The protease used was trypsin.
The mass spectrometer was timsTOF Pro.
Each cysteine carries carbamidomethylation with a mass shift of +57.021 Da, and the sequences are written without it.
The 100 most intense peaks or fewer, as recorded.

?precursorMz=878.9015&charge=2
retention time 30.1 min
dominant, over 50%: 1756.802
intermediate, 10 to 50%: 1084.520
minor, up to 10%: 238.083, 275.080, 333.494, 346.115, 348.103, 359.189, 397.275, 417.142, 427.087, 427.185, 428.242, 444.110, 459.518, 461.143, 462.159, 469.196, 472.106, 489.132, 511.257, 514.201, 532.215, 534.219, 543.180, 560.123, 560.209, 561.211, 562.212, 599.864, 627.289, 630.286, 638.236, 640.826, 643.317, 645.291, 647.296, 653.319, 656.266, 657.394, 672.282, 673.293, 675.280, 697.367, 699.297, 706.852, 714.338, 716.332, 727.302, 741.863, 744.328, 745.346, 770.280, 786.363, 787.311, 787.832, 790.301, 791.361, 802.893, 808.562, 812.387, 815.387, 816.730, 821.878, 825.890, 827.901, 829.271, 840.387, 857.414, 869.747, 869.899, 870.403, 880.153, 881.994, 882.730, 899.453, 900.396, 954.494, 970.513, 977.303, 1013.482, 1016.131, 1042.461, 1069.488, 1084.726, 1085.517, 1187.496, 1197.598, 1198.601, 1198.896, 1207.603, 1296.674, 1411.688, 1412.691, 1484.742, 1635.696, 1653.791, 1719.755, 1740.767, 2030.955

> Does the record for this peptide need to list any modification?
No modification to report.

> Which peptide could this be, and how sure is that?
NCADVIAILDECHAR, confident

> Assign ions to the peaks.
672.282 y5
787.311 y6
900.396 y7
1013.482 y8
1084.520 y9
1197.598 y10
1296.674 y11
1411.688 y12
741.863 y13²⁺
821.878 y14²⁺
275.080 b2
346.115 b3
461.143 b4
560.209 b5
673.293 b6
744.328 b7
857.414 b8
970.513 b9
770.280 y6-NH3
444.110 b4-NH3
543.180 b5-NH3
656.266 b6-NH3
727.302 b7-NH3
840.387 b8-NH3
532.215 a5
716.332 a7
869.899 p-H2O²⁺
870.403 p-NH3²⁺
1756.802 p
561.211 b5 iso1
562.212 b5 iso2
1085.517 y9 iso1
1198.601 y10 iso1
1412.691 y12 iso1

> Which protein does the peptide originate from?
COX assembly mitochondrial protein (PDIGIT_LOCUS2238, A0A9W4U4S1), residues 13 to 27.

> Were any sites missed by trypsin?
No, none.

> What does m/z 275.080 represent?
m/z 275.080 is labelled b2, which refers to the first 2 residues (NC), charge 1+.

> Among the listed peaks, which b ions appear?
b2, b3, b4, b5, b6, b7, b8 and b9.